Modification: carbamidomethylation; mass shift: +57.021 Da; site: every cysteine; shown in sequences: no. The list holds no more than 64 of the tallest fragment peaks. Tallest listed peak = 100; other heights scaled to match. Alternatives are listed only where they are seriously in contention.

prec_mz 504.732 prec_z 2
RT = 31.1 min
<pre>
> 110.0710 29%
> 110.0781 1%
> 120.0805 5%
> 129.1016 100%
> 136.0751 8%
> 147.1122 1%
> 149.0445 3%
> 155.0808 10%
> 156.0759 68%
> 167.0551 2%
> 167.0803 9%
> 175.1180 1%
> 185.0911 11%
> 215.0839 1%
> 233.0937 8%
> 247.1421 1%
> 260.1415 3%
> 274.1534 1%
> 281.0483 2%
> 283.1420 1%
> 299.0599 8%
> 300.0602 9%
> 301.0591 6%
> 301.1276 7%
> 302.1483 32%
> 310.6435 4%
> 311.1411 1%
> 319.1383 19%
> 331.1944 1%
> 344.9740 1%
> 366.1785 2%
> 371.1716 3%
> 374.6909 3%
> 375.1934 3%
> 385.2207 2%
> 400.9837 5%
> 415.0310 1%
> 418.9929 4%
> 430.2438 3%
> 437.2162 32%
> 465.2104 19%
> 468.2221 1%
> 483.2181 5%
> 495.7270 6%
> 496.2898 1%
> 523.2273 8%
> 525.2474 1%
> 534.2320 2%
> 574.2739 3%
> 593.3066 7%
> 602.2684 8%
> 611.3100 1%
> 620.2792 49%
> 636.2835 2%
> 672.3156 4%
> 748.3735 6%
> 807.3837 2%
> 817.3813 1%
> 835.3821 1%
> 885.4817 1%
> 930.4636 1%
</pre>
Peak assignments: 156.0759 y1 | 620.2792 y5 | 302.1483 int. PGF | 110.0710 H immonium | 465.2104 int. PGFY | 319.1383 y2 | 155.0808 int. PG | 136.0751 Y immonium | 523.2273 y4 | 233.0937 a2 | 301.1276 y2-H2O | 748.3735 y6 | 495.7270 precursor-H2O++ | 120.0805 F immonium | 672.3156 b6-H2O | 310.6435 y5++ | 374.6909 y6++ | 260.1415 int. MK | 430.2438 int. KPGF | 371.1716 b3-H2O | 366.1785 y6-NH3++ | 525.2474 b5-H2O | 835.3821 b7-H2O | 468.2221 b4-H2O
Likeliest peptide: EMKPGFYH - firm, 99%
Calculated mass: 1007.4535 Da
Explained intensity: 55%
Precursor neutral mass: 1007.449 Da

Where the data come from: The sample derives from Homo sapiens. Method used for fragmentation: HCD.